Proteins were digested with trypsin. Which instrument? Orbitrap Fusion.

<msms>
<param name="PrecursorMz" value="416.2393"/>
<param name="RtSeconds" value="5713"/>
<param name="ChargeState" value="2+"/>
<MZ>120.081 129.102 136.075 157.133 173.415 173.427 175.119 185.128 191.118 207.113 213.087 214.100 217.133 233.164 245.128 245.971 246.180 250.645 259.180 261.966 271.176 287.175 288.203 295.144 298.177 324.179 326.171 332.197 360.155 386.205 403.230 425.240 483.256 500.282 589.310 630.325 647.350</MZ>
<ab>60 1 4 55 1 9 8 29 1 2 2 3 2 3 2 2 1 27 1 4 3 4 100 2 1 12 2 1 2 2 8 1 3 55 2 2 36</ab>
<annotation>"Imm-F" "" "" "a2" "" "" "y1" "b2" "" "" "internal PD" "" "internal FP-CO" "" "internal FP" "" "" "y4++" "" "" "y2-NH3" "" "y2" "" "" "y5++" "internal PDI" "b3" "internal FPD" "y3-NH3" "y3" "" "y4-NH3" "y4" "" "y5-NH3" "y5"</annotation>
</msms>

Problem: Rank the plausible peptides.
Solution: ALFPDIR, 0.98

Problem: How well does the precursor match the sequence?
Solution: The error is -1.2 ppm relative to the theoretical m/z of 416.2398.

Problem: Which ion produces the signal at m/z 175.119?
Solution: m/z 175.119 is identified as y1, representing the last residue (R), charge 1+.

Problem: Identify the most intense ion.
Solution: The peak at m/z 288.203 is y2: the last 2 residues (IR), charge 1+.

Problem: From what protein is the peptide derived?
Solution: Extracellular solute-binding protein (ABID13_001898, A0A3E2VDQ1, Enterocloster citroniae), residues 335 to 341.